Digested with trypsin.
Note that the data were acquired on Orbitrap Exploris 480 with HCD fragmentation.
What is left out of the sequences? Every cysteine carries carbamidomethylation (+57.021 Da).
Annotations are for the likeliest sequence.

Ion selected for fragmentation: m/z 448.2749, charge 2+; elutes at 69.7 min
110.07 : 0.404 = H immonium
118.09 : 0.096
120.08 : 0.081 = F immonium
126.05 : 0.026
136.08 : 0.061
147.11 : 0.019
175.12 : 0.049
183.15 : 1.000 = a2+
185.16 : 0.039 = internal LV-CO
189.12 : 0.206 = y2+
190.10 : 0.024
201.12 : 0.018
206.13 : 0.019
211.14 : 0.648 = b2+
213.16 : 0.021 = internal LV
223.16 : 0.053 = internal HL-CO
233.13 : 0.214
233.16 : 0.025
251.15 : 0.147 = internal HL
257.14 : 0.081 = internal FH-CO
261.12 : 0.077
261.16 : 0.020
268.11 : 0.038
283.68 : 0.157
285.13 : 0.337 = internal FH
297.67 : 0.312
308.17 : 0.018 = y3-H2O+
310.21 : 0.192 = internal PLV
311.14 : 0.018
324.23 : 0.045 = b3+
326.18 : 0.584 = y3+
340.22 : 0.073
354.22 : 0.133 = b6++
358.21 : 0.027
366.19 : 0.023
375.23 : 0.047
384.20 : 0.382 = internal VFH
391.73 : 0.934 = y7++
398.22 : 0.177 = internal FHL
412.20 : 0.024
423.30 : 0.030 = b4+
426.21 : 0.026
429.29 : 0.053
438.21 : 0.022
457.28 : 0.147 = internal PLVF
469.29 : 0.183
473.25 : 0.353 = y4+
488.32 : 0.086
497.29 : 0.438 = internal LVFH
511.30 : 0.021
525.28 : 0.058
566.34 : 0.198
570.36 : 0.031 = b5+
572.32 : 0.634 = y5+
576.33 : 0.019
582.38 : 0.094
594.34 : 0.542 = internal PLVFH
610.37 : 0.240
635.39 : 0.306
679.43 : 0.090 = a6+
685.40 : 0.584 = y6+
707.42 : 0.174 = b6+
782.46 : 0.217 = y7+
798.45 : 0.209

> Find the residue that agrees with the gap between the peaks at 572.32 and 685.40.
Delta = 113.08; match: leucine or isoleucine (L/I) (residue mass 113.08).

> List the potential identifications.
  LPLVFHLG | secure

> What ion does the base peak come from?
The peak at m/z 183.15 is assigned to a2+, which represents the first 2 residues (LP), charge 1+, minus CO.

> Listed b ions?
b2, b3, b4, b5 and b6.